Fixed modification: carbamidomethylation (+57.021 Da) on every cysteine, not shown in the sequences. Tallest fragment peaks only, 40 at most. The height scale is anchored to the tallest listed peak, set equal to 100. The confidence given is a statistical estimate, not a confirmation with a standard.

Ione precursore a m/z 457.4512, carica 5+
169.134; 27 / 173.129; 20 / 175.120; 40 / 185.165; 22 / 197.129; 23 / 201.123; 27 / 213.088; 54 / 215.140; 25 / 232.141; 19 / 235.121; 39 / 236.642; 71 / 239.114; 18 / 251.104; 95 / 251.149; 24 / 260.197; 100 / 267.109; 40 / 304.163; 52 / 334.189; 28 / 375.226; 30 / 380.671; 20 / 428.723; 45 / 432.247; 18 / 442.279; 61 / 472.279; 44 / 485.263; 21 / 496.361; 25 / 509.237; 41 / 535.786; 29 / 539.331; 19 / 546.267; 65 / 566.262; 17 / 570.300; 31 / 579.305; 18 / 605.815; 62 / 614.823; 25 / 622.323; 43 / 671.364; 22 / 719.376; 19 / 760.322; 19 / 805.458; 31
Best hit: HELELPHLTSALHPVHPDIK
ID confidence: near certain, 99%
Calculated monoisotopic mass: 2282.2172 Da; Backbone bonds with an ion: 14 of 19; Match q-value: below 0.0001; Protein's organism: Homo sapiens; Measured neutral mass: 2282.220 Da; Order not fixed by the main ion series: H1-E2, L3-E4, P14-H16, I19-K20
Peaks accounted for: 169.13 -> int PV-CO; 197.13 -> int PV; 213.09 -> int PD; 215.14 -> int LT; 235.12 -> int PH; 236.64 -> y4++; 239.11 -> a2; 251.15 -> int HL; 260.20 -> y2; 267.11 -> b2; 334.19 -> int HPV; 375.23 -> y3; 428.72 -> b7++; 472.28 -> y4; 485.26 -> b8++; 509.24 -> b4; 535.79 -> b9++; 546.27 -> int PVHPD; 570.30 -> b10-H2O++; 579.31 -> b10++; 605.82 -> b11-H2O++; 614.82 -> b11++; 622.32 -> b5; 671.36 -> b12++; 719.38 -> b6; 805.46 -> y7

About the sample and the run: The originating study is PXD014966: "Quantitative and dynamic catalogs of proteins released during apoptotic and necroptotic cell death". Species of origin: Homo sapiens. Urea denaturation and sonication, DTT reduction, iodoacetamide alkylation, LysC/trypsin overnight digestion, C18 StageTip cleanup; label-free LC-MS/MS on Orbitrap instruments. Recorded for this sample: time: 3 h; method: label-free. Digestion enzyme: trypsin. The fragmentation method was HCD.